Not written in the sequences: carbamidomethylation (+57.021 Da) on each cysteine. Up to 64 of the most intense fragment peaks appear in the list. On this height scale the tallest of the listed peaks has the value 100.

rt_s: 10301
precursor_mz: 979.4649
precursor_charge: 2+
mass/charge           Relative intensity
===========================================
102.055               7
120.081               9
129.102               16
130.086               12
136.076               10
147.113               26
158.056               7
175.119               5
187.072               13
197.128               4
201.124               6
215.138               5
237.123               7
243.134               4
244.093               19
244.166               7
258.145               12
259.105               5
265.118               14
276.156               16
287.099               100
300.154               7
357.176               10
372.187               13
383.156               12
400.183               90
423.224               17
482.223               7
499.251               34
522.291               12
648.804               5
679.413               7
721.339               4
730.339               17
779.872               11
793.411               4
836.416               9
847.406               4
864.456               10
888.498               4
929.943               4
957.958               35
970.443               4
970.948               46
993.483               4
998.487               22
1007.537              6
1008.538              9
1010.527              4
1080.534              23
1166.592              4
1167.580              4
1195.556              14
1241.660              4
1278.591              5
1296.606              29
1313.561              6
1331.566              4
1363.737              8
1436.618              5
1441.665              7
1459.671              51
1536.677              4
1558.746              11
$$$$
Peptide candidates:
1. (+43.01)-GGELVYTDSEARDVFEK - 99%
Modified residues: carbamylation on the N-terminus; Matched intensity: 76%; Cleavages seen: 12 of 16; Protein: Plectin (PLEC, Q15149); Species: Homo sapiens; Order not shown by the fragments: G1-G2, S9-E10, A11-D13
Peak annotations: 102.055 = Imm-E, 120.081 = Imm-F, 129.102 = y1-H2O, 130.086 = y1-NH3, 136.076 = Imm-Y, 147.113 = y1, 158.056 = b2, 187.072 = int GE, 215.138 = int EL-CO, 237.123 = int YT-CO, 243.134 = int EL, 258.145 = y2-H2O, 259.105 = a3, 265.118 = int YT, 276.156 = y2, 287.099 = b3, 300.154 = int GEL, 372.187 = a4, 400.183 = b4, 423.224 = y3, 499.251 = b5, 522.291 = y4, 648.804 = y11++, 721.339 = y12-H2O++, 730.339 = y12++, 779.872 = y13++, 836.416 = y14++, 864.456 = y7, 970.948 = parent-NH3++, 1080.534 = y9, 1195.556 = y10, 1278.591 = y11-H2O, 1296.606 = y11, 1436.618 = b13, 1441.665 = y12-H2O, 1459.671 = y12, 1558.746 = y13

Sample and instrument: Species sampled: Homo sapiens. Proteolysis: trypsin. Fragmentation was done with HCD.